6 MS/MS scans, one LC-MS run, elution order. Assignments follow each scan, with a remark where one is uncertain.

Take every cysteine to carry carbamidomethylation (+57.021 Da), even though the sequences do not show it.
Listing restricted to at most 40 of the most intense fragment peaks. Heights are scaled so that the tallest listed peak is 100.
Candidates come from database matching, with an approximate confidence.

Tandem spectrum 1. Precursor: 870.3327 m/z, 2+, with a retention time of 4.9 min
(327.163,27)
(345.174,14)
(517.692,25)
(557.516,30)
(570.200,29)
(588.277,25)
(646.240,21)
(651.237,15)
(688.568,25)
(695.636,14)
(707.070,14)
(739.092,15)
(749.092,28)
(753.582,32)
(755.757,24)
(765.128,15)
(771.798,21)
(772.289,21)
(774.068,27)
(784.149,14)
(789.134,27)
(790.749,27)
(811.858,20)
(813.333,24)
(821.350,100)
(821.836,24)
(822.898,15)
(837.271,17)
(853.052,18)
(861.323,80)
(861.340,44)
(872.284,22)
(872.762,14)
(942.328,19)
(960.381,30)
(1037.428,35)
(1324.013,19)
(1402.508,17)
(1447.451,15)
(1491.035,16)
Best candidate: KTDY(ph)DTREY(ph)SSSK
Match confidence: moderate, 65%
Also possible: KTDY(ph)DTREYS(ph)SSK, very low, 5%; KTDY(ph)DTREYSSS(ph)K, very low, 5%; KTDY(ph)DTREYSS(ph)SK, very low, 5%
Peak assignments (first sequence):
327.163: b3-H2O
345.174: b3
570.200: b4-H2O
651.237: y5
755.757: y11 2+
861.323: precursor-H2O 2+
960.381: b7
1037.428: y8

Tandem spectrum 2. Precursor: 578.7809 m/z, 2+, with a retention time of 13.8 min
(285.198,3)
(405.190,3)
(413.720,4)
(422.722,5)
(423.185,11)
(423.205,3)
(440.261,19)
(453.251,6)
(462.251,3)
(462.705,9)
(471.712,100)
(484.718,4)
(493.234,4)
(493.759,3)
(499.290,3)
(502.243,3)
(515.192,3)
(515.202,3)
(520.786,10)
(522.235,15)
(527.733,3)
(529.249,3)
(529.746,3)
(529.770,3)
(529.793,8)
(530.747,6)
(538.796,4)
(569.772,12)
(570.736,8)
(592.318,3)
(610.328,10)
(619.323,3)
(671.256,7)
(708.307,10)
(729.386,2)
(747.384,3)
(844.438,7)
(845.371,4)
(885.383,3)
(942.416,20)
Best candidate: ITPHTS(ph)PAPR
Match confidence: high, 85%
Also possible: ITPHT(ph)SPAPR, very low, 15%
Peak assignments (first sequence):
422.722: y8-H3PO4 2+
423.185: y7 2+
440.261: y4
462.705: y8-H2O 2+
471.712: y8 2+
522.235: y9 2+
529.793: precursor-H3PO4 2+
569.772: precursor-H2O 2+
610.328: y6-H3PO4
619.323: b6-H3PO4
671.256: int(PHTS(ph)PA)
708.307: y6
747.384: y7-H3PO4
844.438: y8-H3PO4
845.371: y7
885.383: b8
942.416: y8

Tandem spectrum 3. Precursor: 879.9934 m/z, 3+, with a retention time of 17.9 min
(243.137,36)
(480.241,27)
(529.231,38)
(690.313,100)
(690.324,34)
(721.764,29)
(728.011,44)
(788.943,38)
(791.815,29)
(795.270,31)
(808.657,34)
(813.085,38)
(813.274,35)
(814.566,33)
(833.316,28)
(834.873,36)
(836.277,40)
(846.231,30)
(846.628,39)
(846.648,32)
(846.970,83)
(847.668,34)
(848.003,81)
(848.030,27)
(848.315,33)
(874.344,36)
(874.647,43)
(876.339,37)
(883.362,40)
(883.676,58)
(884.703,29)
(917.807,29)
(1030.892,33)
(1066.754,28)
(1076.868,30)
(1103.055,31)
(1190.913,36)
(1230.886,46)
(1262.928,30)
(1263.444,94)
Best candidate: ISGSGSNSDMMENSKEEGTS(ph)S(ph)SEK
Match confidence: very low, 5%
Also possible: ISGSGSNSDMMENSKEEGT(ph)S(ph)SSEK, very low, 5%; ISGSGSNSDMMENSKEEGTS(ph)SS(ph)EK, very low, 5%; ISGSGSNSDMMENSKEEGT(ph)SS(ph)SEK, very low, 5%; something else, moderate, 80%
Peak assignments (first sequence):
690.313: b8
721.764: y12 2+
883.362: b17-H2O 2+
1190.913: y21 2+
1262.928: y23 2+

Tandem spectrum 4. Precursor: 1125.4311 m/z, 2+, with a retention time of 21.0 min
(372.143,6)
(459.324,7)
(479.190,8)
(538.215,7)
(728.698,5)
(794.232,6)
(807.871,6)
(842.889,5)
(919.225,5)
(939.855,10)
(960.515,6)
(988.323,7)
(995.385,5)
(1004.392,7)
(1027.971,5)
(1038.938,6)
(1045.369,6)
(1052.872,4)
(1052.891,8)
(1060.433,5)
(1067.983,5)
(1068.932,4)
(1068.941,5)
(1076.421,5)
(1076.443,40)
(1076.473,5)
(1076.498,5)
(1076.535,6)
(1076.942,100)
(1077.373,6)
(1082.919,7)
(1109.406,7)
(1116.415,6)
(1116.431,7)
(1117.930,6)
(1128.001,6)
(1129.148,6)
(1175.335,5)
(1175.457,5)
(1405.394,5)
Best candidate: DQQPS(ph)GS(ph)EGEDDDAEAALKK
Match confidence: high, 90%
Also possible: none
Peak assignments:
459.324: y4
538.215: b5-H3PO4
939.855: y17 2+
960.515: y9
995.385: y18-NH3 2+
1076.443: precursor-H3PO4 2+
1077.373: b10-H3PO4
1116.415: precursor-H2O 2+
1175.335: b10
1405.394: b12

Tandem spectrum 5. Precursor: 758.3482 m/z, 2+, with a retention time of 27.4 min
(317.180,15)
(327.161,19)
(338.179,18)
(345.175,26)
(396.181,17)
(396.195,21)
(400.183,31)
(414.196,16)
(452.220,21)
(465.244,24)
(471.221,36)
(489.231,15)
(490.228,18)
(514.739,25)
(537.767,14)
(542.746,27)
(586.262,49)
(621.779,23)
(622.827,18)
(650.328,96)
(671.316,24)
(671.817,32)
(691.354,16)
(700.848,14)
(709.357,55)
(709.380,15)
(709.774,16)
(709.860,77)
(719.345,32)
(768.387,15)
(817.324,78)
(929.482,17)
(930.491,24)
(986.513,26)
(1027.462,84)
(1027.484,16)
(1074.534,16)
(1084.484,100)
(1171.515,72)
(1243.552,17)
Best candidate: SSVASGPIS(ph)PTNYR
Match confidence: very high, 99%
Also possible: none
Peak assignments:
317.180: a4
338.179: y2
345.175: b4
414.196: b5-H2O
465.244: y8-H3PO4 2+
471.221: b6-H2O
489.231: b6
542.746: y9 2+
586.262: y10 2+
621.779: y11 2+
650.328: y5
671.316: y12 2+
671.817: y12 2+ isotope
709.357: precursor-H3PO4 2+
709.860: precursor-H3PO4 2+ isotope
719.345: y6-H3PO4
768.387: b9-H3PO4
817.324: y6
929.482: y8-H3PO4
986.513: y9-H3PO4
1027.462: y8
1084.484: y9
1171.515: y10

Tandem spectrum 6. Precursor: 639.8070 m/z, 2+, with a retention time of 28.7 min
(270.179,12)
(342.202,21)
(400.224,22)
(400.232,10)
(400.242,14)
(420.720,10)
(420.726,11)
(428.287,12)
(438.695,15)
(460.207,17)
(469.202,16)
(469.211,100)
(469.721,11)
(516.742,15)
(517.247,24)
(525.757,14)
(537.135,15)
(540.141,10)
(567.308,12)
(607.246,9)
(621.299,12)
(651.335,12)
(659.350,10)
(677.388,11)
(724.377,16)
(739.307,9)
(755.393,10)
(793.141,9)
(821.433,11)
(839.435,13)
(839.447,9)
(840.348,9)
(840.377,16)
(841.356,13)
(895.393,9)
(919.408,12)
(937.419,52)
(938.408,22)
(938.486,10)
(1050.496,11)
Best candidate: LDIPTGTT(ph)PQR
Match confidence: moderate, 65%
Also possible: LDIPT(ph)GTTPQR, very low, 20%; LDIPTGT(ph)TPQR, very low, 15%
Peak assignments (first sequence):
342.202: b3
400.232: y3
460.207: y8-H2O 2+
469.211: y8 2+
516.742: y9-H2O 2+
517.247: y9-NH3 2+
525.757: y9 2+
739.307: y6
839.435: y8-H3PO4
840.348: y7
919.408: y8-H2O
937.419: y8
1050.496: y9

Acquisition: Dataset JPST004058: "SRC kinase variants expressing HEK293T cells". organism=Homo sapiens. Proteins were cut into peptides with trypsin.